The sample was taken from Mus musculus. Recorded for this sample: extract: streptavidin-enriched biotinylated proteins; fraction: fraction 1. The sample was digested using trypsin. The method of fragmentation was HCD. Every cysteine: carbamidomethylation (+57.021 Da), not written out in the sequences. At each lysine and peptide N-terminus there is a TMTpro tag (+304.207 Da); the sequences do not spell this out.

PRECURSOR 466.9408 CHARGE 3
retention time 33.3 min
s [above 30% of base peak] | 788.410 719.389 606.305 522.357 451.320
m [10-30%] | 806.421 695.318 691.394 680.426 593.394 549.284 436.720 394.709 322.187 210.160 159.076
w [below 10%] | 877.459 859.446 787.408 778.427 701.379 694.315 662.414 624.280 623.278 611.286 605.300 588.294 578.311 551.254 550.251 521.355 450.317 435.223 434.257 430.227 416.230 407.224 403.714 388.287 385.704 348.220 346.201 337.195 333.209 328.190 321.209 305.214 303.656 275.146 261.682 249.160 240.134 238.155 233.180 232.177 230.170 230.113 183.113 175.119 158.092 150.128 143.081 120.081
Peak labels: 451.320 y1 +K, 522.357 y2 +A, 261.682 y2(2+), 593.394 y3 +A, 680.426 y4 +S, 434.257 b1 +E, 549.284 b2 +D, 606.305 b3 +G, 719.389 b4 +I, 806.421 b5 +S, 877.459 b6 +A, 662.414 y4-H2O, 588.294 b3-H2O, 701.379 b4-H2O, 788.410 b5-H2O, 859.446 b6-H2O, 578.311 a3, 691.394 a4, 778.427 a5, 143.081 internal AA, 159.076 internal SA, 230.113 internal SAA, 305.214 whole tag
Peptide: EDGISAAK [99%]
Chemical formula: C48[13C]14H105N11[15N]4O20
Precursor mass error: -0.4 ppm
Share of listed intensity explained: 69%
Bonds covered: 7 of 7
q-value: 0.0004
Protein match: Guanine nucleotide-binding protein G(o) subunit alpha (Gnao1, P18872)
Species: Mus musculus
Order taken from the database: none